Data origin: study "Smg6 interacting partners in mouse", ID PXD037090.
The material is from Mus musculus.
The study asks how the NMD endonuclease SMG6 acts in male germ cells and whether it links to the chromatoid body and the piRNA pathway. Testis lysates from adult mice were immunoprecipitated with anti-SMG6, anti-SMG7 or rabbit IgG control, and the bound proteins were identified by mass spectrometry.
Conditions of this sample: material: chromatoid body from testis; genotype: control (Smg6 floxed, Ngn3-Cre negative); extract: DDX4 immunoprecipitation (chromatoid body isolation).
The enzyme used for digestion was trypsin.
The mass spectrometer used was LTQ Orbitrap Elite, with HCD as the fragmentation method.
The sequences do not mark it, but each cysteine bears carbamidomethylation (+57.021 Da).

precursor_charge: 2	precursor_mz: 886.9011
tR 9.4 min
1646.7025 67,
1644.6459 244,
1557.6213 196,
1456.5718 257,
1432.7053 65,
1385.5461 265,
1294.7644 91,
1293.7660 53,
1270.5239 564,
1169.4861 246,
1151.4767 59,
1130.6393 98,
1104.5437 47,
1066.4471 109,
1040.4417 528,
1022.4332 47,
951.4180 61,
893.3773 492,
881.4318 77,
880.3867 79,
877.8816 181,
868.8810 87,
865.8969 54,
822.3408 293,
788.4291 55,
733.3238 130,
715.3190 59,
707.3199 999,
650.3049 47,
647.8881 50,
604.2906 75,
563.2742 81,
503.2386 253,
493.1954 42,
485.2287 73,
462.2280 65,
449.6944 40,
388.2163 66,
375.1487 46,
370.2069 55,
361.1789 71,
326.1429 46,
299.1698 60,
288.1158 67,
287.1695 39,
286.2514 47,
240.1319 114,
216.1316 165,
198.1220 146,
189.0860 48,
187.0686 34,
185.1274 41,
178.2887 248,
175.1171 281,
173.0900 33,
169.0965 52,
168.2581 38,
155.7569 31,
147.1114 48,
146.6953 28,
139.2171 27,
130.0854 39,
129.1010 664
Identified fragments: y1 at 175.12; y3 at 361.18; y4 at 462.23; y5 at 563.27; y6 at 650.30; y7 at 707.32; y8 at 822.34; y9 at 893.38; y10 at 1040.44; y11 at 1169.49; y12 at 1270.52; y13 at 1385.55; y15 at 1557.62; b2 at 216.13; b4 at 388.22; b5 at 503.24; b6 at 604.29; b7 at 733.32; b8 at 880.39; b9 at 951.42; b10 at 1066.45; y10-H2O at 1022.43; y11-H2O at 1151.48; b2-H2O at 198.12; b3-H2O at 299.17; b4-H2O at 370.21; b5-H2O at 485.23; b7-H2O at 715.32; precursor-H2O^2 at 877.88; int TAD at 288.12; int STAD at 375.15
Peptide: KSTADTEFADGSTTGER
Estimated probability: 0.99
Competing matches: -
Theoretical neutral mass: 1771.7861 Da
Mass error: +0.9 ppm
Share of listed intensity explained: 67%
Cleavages seen: 13 of 16
Organism: Mus musculus
Observed mass: 1771.788 Da
Residues whose order the peaks leave open: K1-S2, T3-A4, G15-E16